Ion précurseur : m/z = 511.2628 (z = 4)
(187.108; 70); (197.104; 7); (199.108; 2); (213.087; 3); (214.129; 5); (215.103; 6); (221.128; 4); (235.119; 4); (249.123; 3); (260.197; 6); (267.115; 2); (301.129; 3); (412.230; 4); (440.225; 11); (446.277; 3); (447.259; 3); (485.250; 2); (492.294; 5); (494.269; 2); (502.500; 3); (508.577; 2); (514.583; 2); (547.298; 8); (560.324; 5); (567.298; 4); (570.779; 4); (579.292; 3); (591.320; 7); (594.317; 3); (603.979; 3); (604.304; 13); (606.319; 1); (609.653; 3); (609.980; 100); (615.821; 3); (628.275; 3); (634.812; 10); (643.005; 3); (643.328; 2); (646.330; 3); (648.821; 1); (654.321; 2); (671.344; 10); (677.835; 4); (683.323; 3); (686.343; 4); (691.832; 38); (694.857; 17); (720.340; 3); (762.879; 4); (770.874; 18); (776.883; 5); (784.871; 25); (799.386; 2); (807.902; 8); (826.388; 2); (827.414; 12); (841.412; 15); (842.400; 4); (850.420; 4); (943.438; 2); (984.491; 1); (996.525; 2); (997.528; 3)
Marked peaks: {"609.980": "y15^3", "187.108": "a2", "694.857": "y11^2", "440.225": "int(GRPQ[+0.9840])", "671.344": "y5-17", "807.902": "y13^2", "215.103": "b2", "260.197": "y2", "560.324": "y4", "214.129": "int(GR)", "686.343": "y11-17^2", "677.835": "b12^2", "643.005": "y16^3", "646.330": "y10^2", "446.277": "y3", "301.129": "int(NW)", "799.386": "y13-17^2", "654.321": "b6"}
Likeliest peptide: DVGRPQ[+0.9840]PGRENFQNWLK
Confidence: 99%
Lower-ranked matches: n/a
Chemical formula: C90H136N28O27
Calculated mass: 2041.0130 Da
Precursor mass error: +4.5 ppm
Explained intensity: 50%
From protein: Transgelin-2 (TAGLN2, P37802)
Protein's organism: Homo sapiens
Order taken from the database: G3-R4, P5-Q6, G8-F12, L16-K17

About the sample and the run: Sample organism: Homo sapiens. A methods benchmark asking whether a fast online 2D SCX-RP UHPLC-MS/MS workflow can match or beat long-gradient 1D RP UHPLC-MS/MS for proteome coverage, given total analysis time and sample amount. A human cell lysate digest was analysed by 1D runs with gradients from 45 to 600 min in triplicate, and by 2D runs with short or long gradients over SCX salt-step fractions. Sample conditions: run type: fraction series; material: cell lysate tryptic digest; method: 2D SCX-RP UHPLC-MS/MS, short gradients; fraction: SCX 100 mM salt step. Proteolysis was carried out with trypsin. For these spectra the fragmentation method was HCD.